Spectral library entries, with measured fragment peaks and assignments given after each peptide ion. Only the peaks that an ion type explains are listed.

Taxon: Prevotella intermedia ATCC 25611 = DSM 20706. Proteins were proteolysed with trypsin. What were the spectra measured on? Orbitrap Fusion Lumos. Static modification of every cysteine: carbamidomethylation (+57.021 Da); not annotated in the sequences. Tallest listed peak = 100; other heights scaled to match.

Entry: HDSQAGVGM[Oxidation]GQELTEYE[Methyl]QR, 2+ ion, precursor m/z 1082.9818
[
(110.071 45) (Imm-H)
(175.119 27) (y(1))
(253.093 100) (b(2))
(303.178 16) (y(2))
(322.115 12) (b(3)-H2O)
(340.126 14) (b(3))
(446.237 18) (y(3))
(468.185 30) (b(4))
(511.225 18) (a(5))
(539.221 43) (b(5))
(596.246 19) (b(6))
(609.300 39) (y(4))
(667.317 35) (a(7))
(695.314 44) (b(7))
(738.341 21) (y(5))
(839.391 28) (y(6))
(1050.984 69) (precursor-CH4SO(2+))
(1064.499 49) (y(8)-NH3)
(1073.978 15) (precursor-H2O(2+))
(1266.596 39) (y(10))
(1349.637 20) (y(11)-CH4SO)
(1406.652 69) (y(12)-CH4SO)
(1407.660 69) (y(12)-CH4SO+i)
(1470.661 25) (y(12))
(1562.745 51) (y(14)-CH4SO)
(1633.779 42) (y(15)-CH4SO)
(1697.785 15) (y(15))
]
Confidence: fairly high